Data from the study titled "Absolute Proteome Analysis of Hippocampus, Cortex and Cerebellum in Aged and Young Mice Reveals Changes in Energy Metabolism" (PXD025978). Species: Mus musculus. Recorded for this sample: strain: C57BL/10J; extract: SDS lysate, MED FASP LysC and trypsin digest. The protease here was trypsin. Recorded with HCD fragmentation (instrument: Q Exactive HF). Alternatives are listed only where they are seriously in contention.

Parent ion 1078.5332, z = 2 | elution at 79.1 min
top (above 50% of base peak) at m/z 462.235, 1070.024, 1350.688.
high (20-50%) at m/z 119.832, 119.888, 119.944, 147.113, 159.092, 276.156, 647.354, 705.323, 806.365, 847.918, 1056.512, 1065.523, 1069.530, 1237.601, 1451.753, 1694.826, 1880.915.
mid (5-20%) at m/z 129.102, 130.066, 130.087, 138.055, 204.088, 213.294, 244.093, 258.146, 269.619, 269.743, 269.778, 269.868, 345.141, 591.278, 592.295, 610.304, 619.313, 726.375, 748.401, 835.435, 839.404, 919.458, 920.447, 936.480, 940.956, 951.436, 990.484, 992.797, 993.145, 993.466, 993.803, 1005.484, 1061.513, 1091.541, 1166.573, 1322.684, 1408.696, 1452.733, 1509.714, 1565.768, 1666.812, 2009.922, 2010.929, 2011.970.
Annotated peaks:
147.113 y1
276.156 y2
462.235 y3
591.278 y4
705.323 y5
806.365 y6
919.458 y7
990.484 y8
1091.541 y9
1509.714 y13
647.354 b5
748.401 b6
835.435 b7
936.480 b8
1065.523 b9
1166.573 b10
1237.601 b11
619.313 b11²⁺
1350.688 b12
1451.753 b13
726.375 b13²⁺
1565.768 b14
1694.826 b15
847.918 b15²⁺
1880.915 b16
940.956 b16²⁺
1005.484 b17²⁺
129.102 y1-H2O
130.087 y1-NH3
258.146 y2-H2O
610.304 b11-H2O²⁺
839.404 b15-NH3²⁺
1069.530 precursor-H2O²⁺
1070.024 precursor-NH3²⁺
244.093 int(NE)
345.141 int(TNE)
159.092 immonium W
Proposed sequence: RTFLETSTETALTNEWEK
Estimated probability: 0.99
Molecular formula: C94H146N24O34
Monoisotopic mass: 2155.0433 Da
Precursor error: +3.9 ppm
Bond coverage: 13 of 17
Observed mass: 2155.052 Da